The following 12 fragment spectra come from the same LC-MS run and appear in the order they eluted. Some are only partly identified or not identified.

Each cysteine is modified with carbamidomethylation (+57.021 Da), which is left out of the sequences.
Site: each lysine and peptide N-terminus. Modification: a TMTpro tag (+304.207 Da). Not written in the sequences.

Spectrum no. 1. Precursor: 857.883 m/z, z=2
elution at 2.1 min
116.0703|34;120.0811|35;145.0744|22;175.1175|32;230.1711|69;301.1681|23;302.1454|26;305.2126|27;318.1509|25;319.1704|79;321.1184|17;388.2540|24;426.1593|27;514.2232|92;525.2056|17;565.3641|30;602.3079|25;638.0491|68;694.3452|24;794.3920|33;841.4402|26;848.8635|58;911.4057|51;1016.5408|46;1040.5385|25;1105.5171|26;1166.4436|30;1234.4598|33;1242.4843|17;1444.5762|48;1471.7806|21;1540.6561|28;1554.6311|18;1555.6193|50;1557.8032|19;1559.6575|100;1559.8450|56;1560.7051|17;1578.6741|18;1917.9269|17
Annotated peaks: 175.1175 is y1 | 319.1704 is y3 | 694.3452 is b3 | 911.4057 is b5 | 1540.6561 is b11 | 302.1454 is y3-NH3 | 514.2232 is y5-NH3 | 848.8635 is precursor-H2O(2+) | 305.2126 is intact tag
Candidate: CQTGCWSPDGSR [0.90]
Modifications: only the fixed ones
Intensity explained: 29%
Cleavages seen: 4 of 11
Protein's organism: Homo sapiens

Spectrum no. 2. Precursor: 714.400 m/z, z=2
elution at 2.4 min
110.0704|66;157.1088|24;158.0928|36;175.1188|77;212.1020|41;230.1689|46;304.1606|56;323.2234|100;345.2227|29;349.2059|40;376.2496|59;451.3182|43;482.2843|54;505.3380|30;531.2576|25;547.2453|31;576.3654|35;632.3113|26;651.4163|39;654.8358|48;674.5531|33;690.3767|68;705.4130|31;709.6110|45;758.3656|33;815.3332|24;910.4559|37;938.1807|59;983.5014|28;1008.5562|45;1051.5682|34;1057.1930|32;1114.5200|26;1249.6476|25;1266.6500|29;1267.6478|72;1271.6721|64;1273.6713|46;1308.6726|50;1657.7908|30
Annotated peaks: 175.1188 is y1 | 345.2227 is y3 | 482.2843 is y4 | 1008.5562 is y9 | 157.1088 is y1-H2O | 158.0928 is y1-NH3 | 505.3380 is a2 | 110.0704 is imm(H)
Candidate: DLVQGEHLGR [0.90]
Modifications: only the fixed ones
Intensity explained: 21%
Cleavages seen: 4 of 9
Protein's organism: Homo sapiens

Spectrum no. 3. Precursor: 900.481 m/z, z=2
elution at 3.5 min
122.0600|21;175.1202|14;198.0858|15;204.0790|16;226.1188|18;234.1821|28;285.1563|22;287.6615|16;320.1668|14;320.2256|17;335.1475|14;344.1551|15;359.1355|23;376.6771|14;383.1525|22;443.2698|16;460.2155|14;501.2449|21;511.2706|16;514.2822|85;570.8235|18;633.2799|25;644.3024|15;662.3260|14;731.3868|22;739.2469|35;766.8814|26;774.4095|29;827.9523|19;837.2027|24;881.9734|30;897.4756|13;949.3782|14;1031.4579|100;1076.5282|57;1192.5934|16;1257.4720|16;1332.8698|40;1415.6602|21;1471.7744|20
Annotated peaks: 175.1202 is y1 | 774.4095 is y7 | 501.2449 is y4-H2O | 644.3024 is y6-NH3
Candidate: HGLLEGDIAAQSER [0.60]

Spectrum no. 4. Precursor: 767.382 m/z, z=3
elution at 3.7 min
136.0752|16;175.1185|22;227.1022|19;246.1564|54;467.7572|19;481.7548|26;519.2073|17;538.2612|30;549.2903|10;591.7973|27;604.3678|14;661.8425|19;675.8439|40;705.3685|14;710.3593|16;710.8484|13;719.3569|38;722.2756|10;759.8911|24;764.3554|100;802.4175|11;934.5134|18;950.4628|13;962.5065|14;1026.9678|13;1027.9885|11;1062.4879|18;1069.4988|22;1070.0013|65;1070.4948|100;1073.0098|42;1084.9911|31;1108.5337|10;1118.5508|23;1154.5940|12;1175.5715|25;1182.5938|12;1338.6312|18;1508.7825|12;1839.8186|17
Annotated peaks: 175.1185 is y1 | 246.1564 is y2 | 538.2612 is y4 | 764.3554 is y6 | 950.4628 is y8 | 1118.5508 is y10 | 1175.5715 is y11 | 1338.6312 is y12 | 1839.8186 is y17 | 962.5065 is b6 | 481.7548 is b6(2+) | 1182.5938 is b8 | 591.7973 is b8(2+) | 675.8439 is b10(2+) | 719.3569 is b11(2+) | 1027.9885 is b16(2+) | 1108.5337 is b7-NH3 | 710.3593 is b11-H2O(2+) | 710.8484 is b11-NH3(2+) | 759.8911 is b12-H2O(2+) | 934.5134 is a6 | 1154.5940 is a8 | 227.1022 is internal-PE | 519.2073 is internal-PEYE | 136.0752 is imm(Y)
Candidate: RPMSGEYGPASVPEYEAR [0.99]
Modifications: only the fixed ones
Intensity explained: 61%
Cleavages seen: 10 of 17
Protein's organism: Homo sapiens

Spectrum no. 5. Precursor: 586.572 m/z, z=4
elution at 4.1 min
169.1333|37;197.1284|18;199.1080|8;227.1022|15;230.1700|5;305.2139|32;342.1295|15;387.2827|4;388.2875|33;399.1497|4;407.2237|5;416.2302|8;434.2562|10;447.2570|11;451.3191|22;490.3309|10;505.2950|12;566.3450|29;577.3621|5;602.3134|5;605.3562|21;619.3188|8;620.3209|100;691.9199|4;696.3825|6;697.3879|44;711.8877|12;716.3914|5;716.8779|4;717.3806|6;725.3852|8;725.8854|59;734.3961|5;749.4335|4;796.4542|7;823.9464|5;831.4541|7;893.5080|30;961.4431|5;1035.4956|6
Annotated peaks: 451.3191 is y1 | 566.3450 is y2 | 697.3879 is y3 | 796.4542 is y4 | 893.5080 is y5 | 447.2570 is y5(2+) | 691.9199 is y7(2+) | 749.4335 is y8(2+) | 434.2562 is b1 | 505.2950 is b2 | 620.3209 is b3 | 717.3806 is b4 | 961.4431 is b6 | 725.8854 is b8(2+) | 823.9464 is b10(2+) | 602.3134 is b3-H2O | 716.8779 is b8-H2O(2+) | 169.1333 is internal-PV-CO | 197.1284 is internal-PV | 199.1080 is internal-PE-CO | 227.1022 is internal-PE | 342.1295 is internal-DPE | 399.1497 is internal-PEDG | 490.3309 is internal-GK | 605.3562 is internal-DGK | 734.3961 is internal-EDGK | 831.4541 is internal-PEDGK | 305.2139 is intact tag
Candidate: EADPEDGKPVMDK [0.99]
Modifications: only the fixed ones
Intensity explained: 84%
Cleavages seen: 11 of 12
Protein's organism: Homo sapiens

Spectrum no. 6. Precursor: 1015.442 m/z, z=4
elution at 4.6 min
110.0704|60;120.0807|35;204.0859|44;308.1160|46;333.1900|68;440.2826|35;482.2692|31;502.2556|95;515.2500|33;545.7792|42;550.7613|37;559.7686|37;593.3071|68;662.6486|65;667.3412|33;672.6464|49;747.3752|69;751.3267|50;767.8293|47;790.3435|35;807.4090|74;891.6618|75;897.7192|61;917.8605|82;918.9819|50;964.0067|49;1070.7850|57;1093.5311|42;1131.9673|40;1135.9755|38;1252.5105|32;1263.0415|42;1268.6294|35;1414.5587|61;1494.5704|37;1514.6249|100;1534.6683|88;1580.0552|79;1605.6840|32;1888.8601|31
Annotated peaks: 333.1900 is y3 | 1534.6683 is y14 | 767.8293 is y14(2+) | 1414.5587 is y25(2+) | 1514.6249 is y27(2+) | 593.3071 is b2 | 747.3752 is b4 | 559.7686 is b7(2+) | 1263.0415 is b19(2+) | 1605.6840 is b26(2+) | 1070.7850 is b26(3+) | 550.7613 is b7-H2O(2+) | 1888.8601 is b14-NH3 | 110.0704 is imm(H) | 120.0807 is imm(F)
Candidate: CQPGFHSLTEAGCRPCSCDPSGSIDECNIETGR [0.90]
Modifications: only the fixed ones
Intensity explained: 40%
Cleavages seen: 8 of 32
Protein's organism: Homo sapiens

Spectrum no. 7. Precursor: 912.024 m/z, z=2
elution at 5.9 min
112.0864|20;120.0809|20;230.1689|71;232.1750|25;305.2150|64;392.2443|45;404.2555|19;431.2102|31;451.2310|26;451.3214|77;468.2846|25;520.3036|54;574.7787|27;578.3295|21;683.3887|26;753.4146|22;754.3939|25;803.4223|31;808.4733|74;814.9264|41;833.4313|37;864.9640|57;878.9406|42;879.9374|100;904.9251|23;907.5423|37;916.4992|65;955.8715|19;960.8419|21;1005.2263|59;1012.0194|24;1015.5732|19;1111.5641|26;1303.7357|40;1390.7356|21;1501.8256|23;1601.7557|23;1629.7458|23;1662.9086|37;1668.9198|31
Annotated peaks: 451.3214 is y1 | 808.4733 is y4 | 907.5423 is y5 | 1303.7357 is y9 | 392.2443 is b1 | 520.3036 is b2 | 803.4223 is b5 | 916.4992 is b6 | 1015.5732 is b7 | 305.2150 is intact tag
Candidate: SQGPEIVEVEK [0.99]
Modifications: only the fixed ones
Intensity explained: 34%
Cleavages seen: 6 of 10
Protein's organism: Homo sapiens

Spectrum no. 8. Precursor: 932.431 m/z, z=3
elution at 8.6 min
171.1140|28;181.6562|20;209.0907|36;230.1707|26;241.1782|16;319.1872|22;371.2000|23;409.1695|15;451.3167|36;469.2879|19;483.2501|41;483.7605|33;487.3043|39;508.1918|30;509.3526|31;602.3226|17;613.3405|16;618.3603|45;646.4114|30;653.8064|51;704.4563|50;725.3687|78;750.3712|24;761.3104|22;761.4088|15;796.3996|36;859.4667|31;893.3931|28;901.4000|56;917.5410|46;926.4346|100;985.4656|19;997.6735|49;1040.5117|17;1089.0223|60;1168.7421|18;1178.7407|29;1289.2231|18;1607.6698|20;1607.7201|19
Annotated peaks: 487.3043 is y4 | 602.3226 is y5 | 893.3931 is y7 | 1607.6698 is y14 | 901.4000 is y16(2+) | 725.3687 is b4 | 796.3996 is b5 | 371.2000 is y3-NH3 | 469.2879 is y4-H2O | 926.4346 is precursor-H2O(3+)
Candidate: MSAMAPTPPQGEVDADCMDVNVR [0.90]
Modifications: only the fixed ones
Intensity explained: 32%
Cleavages seen: 7 of 22
Protein's organism: Homo sapiens

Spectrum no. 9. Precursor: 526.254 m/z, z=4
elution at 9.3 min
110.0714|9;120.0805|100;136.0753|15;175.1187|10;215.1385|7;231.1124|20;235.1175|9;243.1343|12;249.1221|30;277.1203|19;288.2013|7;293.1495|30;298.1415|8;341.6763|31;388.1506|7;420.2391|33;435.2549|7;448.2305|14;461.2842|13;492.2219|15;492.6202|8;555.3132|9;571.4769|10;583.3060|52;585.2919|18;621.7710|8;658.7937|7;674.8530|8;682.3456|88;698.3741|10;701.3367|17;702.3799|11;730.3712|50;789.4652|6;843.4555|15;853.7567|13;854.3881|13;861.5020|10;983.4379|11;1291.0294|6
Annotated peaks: 175.1187 is y1 | 288.2013 is y2 | 448.2305 is y3 | 585.2919 is y4 | 293.1495 is y4(2+) | 682.3456 is y5 | 341.6763 is y5(2+) | 854.3881 is y7 | 983.4379 is y8 | 492.2219 is y8(2+) | 420.2391 is b1 | 583.3060 is b2 | 730.3712 is b3 | 843.4555 is b4 | 555.3132 is a2 | 702.3799 is a3 | 701.3367 is precursor(3+) | 215.1385 is internal-LE-CO | 235.1175 is internal-PH | 243.1343 is internal-LE | 249.1221 is internal-EF-CO | 277.1203 is internal-EF | 110.0714 is imm(H) | 120.0805 is imm(F) | 136.0753 is imm(Y)
Candidate: DYFLEFEGDPHCLR [0.99]
Modifications: only the fixed ones
Intensity explained: 81%
Cleavages seen: 11 of 13
Protein's organism: Homo sapiens

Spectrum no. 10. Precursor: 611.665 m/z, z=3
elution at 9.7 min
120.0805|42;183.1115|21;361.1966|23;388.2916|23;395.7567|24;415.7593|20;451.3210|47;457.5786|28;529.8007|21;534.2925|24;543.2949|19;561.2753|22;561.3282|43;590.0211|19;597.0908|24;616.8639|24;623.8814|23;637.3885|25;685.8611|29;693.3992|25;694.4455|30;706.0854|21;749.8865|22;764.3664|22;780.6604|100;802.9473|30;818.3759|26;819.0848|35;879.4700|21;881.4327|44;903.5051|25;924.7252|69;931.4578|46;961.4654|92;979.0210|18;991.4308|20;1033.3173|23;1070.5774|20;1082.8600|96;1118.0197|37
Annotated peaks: 361.1966 is y2 | 561.2753 is y4 | 818.3759 is y6 | 931.4578 is y7 | 561.3282 is b2
Candidate: QQLEVLEQEAWR [0.90]
Modifications: only the fixed ones
Intensity explained: 12%
Cleavages seen: 5 of 11
Protein's organism: Homo sapiens

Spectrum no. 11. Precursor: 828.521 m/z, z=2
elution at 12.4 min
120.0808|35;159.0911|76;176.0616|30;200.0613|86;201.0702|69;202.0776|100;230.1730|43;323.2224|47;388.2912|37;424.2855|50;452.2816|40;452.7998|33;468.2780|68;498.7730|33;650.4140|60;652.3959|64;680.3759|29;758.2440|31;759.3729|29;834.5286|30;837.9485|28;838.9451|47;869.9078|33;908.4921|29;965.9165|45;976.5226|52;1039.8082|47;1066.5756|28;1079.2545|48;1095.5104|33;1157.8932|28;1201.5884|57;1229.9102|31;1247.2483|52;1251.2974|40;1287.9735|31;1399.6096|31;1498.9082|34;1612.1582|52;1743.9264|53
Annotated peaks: 650.4140 is y3 | 834.5286 is y5 | 452.2816 is b1 | 652.3959 is b3 | 424.2855 is a1 | 120.0808 is imm(F)
Candidate: FLSAVLAAQK [0.90]
Modifications: only the fixed ones
Intensity explained: 16%
Cleavages seen: 4 of 9
Protein's organism: Homo sapiens

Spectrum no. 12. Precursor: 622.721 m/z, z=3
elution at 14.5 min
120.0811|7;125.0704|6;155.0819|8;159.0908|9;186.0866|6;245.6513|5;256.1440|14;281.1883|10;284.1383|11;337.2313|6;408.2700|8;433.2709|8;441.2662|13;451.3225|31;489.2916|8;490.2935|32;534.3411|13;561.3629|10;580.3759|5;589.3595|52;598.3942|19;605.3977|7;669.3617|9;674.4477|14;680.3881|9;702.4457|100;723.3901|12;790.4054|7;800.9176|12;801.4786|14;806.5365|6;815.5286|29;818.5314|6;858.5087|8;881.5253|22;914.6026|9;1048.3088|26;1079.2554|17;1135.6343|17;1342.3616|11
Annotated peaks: 451.3225 is y1 | 598.3942 is y2 | 881.5253 is y4 | 441.2662 is y4(2+) | 433.2709 is b1 | 490.2935 is b2 | 589.3595 is b3 | 702.4457 is b4 | 815.5286 is b5 | 914.6026 is b6 | 580.3759 is y2-H2O | 561.3629 is a3 | 674.4477 is a4 | 256.1440 is internal-PW-CO | 284.1383 is internal-PW | 120.0811 is imm(F) | 159.0908 is imm(W)
Candidate: QGVLLVAPWFK [0.99]
Modifications: only the fixed ones
Intensity explained: 63%
Cleavages seen: 9 of 10
Protein's organism: Homo sapiens

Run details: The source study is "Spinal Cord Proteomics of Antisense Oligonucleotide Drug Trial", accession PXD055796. The sample under study is from Homo sapiens. Conditions of this sample: run type: fraction series; material: spinal cord tissue; extract: high-pH reversed-phase peptide fraction; fraction: 56. Digestion was done with trypsin. The instrument in this experiment was Orbitrap Astral; ions were fragmented by HCD.